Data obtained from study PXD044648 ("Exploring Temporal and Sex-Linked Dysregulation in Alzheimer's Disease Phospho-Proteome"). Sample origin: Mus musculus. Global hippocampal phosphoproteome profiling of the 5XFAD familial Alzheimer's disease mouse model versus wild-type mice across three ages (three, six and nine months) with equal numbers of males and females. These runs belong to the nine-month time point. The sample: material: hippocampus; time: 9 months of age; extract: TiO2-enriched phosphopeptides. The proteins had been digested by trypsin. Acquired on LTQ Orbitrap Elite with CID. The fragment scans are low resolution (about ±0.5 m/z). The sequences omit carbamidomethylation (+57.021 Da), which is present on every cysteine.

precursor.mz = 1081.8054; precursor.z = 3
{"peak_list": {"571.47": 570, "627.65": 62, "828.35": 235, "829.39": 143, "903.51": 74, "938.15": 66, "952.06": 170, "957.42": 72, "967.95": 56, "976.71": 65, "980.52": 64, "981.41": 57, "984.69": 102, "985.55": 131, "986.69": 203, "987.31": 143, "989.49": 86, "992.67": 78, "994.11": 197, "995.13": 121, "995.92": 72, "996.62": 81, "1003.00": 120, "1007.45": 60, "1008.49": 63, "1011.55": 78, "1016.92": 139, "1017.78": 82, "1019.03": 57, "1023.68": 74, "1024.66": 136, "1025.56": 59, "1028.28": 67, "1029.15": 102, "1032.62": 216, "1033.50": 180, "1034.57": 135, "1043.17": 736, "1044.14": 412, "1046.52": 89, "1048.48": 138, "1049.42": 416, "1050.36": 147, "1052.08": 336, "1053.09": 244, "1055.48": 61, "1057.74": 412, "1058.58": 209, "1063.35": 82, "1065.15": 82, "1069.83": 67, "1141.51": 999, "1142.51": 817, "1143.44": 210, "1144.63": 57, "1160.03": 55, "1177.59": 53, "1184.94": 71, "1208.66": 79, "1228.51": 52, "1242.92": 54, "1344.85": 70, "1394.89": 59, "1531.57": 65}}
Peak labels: 571.47 (y10++); 828.35 (y7); 829.39 (y7 iso1); 952.06 (b16++); 957.42 (y8); 989.49 (b9-H2O); 1003.00 (b18-H3PO4++); 1007.45 (b9); 1043.17 (b18-H2O++); 1049.42 (p-H3PO4+++); 1052.08 (b18++); 1141.51 (y10); 1142.51 (y10 iso1); 1531.57 (b13)
Leading candidate: ATT(+79.97)PQLTDVS(+79.97)EDLDQQSLPSEPEEALNR
Posterior probability: 50%
Could also be: AT(+79.97)TPQLTDVS(+79.97)EDLDQQSLPSEPEEALNR [10%]; ATTPQLT(+79.97)DVS(+79.97)EDLDQQSLPSEPEEALNR [10%]; ATT(+79.97)PQLTDVSEDLDQQS(+79.97)LPSEPEEALNR [5%]
Observed mass: 3242.394 Da